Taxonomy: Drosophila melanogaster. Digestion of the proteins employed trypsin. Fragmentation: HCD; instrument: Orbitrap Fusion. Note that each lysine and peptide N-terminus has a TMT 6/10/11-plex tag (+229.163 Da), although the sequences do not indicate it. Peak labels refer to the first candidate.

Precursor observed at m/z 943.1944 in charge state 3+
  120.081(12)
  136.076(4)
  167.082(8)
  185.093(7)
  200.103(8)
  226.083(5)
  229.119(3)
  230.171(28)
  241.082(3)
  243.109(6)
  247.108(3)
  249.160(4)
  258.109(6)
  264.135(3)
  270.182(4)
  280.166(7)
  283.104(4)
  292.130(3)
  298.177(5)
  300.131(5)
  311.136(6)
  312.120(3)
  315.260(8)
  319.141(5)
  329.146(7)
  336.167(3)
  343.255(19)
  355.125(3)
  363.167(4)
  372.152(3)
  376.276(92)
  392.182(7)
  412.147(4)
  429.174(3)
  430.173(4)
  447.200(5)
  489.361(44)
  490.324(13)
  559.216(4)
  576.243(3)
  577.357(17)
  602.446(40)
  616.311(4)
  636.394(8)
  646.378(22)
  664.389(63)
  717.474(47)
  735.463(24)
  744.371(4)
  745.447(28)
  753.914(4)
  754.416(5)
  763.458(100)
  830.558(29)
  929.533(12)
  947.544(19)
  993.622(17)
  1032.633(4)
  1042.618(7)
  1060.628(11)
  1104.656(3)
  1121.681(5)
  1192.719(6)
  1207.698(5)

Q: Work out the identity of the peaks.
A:
376.276 → y1
489.361 → y2
602.446 → y3
717.474 → y4
830.558 → y5
993.622 → y6
1121.681 → y7
1192.719 → y8
343.255 → b1
490.324 → b2
577.357 → b3
664.389 → b4
763.458 → b5
947.544 → b7
1060.628 → b8
1207.698 → b9
1104.656 → y7-17
646.378 → b4-18
745.447 → b5-18
929.533 → b7-18
1042.618 → b8-18
315.260 → a1
636.394 → a4
735.463 → a5
1032.633 → a8
167.082 → internal PS-18
185.093 → internal PS
200.103 → internal AQ
229.119 → internal ID
243.109 → internal NQ
258.109 → internal QE
264.135 → internal QY-28
280.166 → internal PSI-18
292.130 → internal QY
298.177 → internal PSI
300.131 → internal GNQ
311.136 → internal QEA-18
319.141 → internal FGN
329.146 → internal QEA
363.167 → internal AQY
372.152 → internal NQE
392.182 → internal YID
429.174 → internal GNQE
447.200 → internal FGNQ
616.311 → internal PSIFGN
120.081 → immonium F
136.076 → immonium Y
230.171 → intact tag

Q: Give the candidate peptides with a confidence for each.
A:
1. IFSSVPSIFGNQEAQYIDLIK | 99%

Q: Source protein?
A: FI07923p (Karybeta3, Q9VN44), residues 151 to 171.

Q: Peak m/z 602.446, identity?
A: m/z 602.446 is labelled y3, which refers to the last 3 residues (LIK), charge 1+.

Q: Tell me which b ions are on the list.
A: b1, b2, b3, b4, b5, b7, b8 and b9.